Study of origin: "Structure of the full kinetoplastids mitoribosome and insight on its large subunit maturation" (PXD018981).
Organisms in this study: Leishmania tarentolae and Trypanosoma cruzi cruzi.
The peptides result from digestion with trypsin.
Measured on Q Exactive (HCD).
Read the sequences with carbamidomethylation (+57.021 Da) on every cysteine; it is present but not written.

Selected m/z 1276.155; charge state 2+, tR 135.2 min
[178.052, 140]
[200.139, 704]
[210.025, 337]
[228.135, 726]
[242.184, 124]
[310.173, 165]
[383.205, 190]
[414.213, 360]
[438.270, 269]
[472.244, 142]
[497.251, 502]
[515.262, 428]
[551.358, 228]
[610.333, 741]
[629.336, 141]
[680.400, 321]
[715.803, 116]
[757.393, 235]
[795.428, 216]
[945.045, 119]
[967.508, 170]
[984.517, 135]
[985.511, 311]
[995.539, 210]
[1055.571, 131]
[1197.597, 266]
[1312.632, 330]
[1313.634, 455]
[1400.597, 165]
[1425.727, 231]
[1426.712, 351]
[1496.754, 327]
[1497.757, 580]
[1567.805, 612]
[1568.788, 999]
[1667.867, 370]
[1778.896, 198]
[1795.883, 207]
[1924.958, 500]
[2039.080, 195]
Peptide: NIWTIEQVAALDSDTVDELKYK
ID confidence: very strong
Could also be: none close
Mods: none; Chemical formula: C114H179N27O39; Matched intensity: 64%; Residues whose order the peaks leave open: N1-I2, I5-E6, Q7-V8, S13-D14, T15-V16, Y21-K22
Fragment matches:
b5-H2O	610.333
b2	228.135
a2	200.139
y14	1567.805
y13 isotope	1497.757
b4-H2O	497.251
y11 isotope	1313.634
b4	515.262
b3	414.213
y11	1312.632
y13	1496.754
y5	680.400
y3	438.270
y10	1197.597
b6	757.393
y12	1425.727
y4	551.358
y6	795.428
y8	995.539
y2	310.173
int(TIEQ)	472.244
b8	984.517
b9	1055.571